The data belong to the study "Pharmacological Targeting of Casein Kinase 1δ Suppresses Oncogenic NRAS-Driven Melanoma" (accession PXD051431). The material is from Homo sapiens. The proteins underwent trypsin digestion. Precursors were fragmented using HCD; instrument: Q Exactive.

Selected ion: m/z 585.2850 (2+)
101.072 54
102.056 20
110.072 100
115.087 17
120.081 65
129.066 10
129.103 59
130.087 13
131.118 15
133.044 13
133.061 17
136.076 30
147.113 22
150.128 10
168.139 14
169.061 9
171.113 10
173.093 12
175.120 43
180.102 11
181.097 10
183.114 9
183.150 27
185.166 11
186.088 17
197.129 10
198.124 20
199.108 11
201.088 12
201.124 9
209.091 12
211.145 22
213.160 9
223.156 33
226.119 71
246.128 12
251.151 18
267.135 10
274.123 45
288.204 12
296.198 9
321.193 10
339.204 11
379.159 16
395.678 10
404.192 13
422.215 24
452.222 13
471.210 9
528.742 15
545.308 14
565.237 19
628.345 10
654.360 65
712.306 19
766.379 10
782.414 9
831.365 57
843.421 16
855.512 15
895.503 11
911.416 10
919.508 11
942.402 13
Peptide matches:
* LPQPSDQHFT [98%]
Modifications: none; Elemental formula: C52H76N14O17; Calculated mass: 1168.5513 Da; Cleavages seen: 5 of 9; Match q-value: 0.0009; Species: Homo sapiens; Observed mass: 1168.555 Da; Specificity: one end was not made by the enzyme
Fragment matches: y2 at 267.135; y3 at 404.192; y7 at 831.365; y9++ at 528.742; b2 at 211.145; b3 at 339.204; b7 at 766.379; b8++ at 452.222; y1-H2O at 102.056; y8-NH3 at 942.402; y8-H2O++ at 471.210; b3-H2O at 321.193; a2 at 183.150; internal PSDQH at 565.237; internal PSDQHF at 712.306; imm Q at 101.072; imm H at 110.072; imm F at 120.081